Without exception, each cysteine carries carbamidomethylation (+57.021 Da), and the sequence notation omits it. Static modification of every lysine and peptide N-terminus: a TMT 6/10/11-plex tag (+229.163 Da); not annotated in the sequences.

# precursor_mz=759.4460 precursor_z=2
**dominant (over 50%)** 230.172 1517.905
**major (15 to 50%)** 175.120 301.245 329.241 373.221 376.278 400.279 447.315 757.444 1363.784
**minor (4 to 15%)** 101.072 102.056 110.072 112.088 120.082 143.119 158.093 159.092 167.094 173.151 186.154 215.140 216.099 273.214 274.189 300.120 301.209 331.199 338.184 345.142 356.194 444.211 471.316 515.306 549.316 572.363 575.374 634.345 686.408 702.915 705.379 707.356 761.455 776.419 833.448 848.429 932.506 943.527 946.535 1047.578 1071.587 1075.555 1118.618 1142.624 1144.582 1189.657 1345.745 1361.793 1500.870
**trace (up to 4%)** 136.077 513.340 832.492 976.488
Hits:
* VAATNAWQAK	secure, 99%
Monoisotopic mass: 1516.8768 Da | Precursor mass error: +0.5 ppm | Share of listed intensity explained: 42% | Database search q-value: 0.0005 | Observed mass: 1516.877 Da | Order taken from the database: none
Annotation: y1 376.278 | y2 447.315 | y3 575.374 | y4 761.455 | y5 832.492 | y6 946.535 | y7 1047.578 | y8 1118.618 | y9 1189.657 | b1 329.241 | b2 400.279 | b3 471.316 | b4 572.363 | b5 686.408 | b6 757.444 | b7 943.527 | b8 1071.587 | b9 1142.624 | a1 301.245 | immonium Q 101.072 | immonium W 159.092 | intact tag 230.172

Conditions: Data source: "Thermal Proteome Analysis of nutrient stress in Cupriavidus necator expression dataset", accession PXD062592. organism=Cupriavidus necator H16. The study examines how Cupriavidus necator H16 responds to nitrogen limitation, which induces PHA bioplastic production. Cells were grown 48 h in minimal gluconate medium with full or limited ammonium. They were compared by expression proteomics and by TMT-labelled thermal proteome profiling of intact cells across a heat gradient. Digestion enzyme: trypsin. Run on Q Exactive. Charge deconvolution was applied to those fragments whose charge was readable.